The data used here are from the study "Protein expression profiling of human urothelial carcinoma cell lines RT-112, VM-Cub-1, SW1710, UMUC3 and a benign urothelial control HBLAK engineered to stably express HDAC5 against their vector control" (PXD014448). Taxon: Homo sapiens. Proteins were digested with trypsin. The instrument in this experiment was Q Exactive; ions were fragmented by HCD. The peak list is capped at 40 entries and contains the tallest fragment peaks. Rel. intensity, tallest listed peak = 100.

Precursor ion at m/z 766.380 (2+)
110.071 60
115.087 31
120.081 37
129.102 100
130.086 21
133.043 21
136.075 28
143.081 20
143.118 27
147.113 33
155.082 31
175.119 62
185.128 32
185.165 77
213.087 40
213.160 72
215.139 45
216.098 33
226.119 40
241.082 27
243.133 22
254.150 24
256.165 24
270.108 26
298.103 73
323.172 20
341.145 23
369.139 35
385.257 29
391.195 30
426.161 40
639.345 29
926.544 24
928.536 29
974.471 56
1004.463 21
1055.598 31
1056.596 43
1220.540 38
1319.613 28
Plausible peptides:
#1 LVVSESYDTYISR: 0.90
Modifications: none
Formula: C68H106N16O24
Calculated mass: 1530.7566 Da
Explained intensity: 24%
Bond coverage: 5 of 12
From protein: Ubiquitin-associated and SH3 domain-containing protein B (UBASH3B, Q8TF42)
Position in protein: 540-552
Order not fixed by the main ion series: L1-V2, S4-E5, S6-D8, T9-S12
Matched peaks: 175.119 [y(1)]; 639.345 [y(5)]; 1004.463 [y(8)]; 1220.540 [y(10)]; 1319.613 [y(11)]; 213.160 [b(2)]; 185.165 [a(2)]; 136.075 [immonium Y]